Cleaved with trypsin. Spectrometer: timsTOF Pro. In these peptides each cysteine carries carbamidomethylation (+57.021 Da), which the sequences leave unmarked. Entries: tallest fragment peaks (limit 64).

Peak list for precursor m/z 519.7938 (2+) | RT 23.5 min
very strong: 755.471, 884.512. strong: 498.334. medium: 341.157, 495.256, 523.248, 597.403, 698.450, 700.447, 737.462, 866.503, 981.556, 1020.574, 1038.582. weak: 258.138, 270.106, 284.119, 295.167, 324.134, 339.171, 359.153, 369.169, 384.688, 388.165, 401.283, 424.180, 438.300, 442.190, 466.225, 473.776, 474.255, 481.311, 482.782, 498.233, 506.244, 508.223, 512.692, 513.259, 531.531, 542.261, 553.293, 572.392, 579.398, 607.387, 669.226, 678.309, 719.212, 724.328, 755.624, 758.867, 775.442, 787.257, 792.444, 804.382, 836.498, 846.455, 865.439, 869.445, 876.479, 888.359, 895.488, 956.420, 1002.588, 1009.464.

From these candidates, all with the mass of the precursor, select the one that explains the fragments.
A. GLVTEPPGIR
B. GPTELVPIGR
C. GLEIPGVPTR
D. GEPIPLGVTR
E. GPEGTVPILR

GPEGTVPILR, choice E.

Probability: 99%
Annotated peaks: 401.28 [y3]; 498.33 [y4]; 597.40 [y5]; 698.45 [y6]; 755.47 [y7]; 884.51 [y8]; 981.56 [y9]; 284.12 [b3]; 442.19 [b5]; 481.31 [y4-17]; 737.46 [y7-18]; 866.50 [y8-18]; 424.18 [b5-18]; 523.25 [b6-18]; 1038.58 [precursor]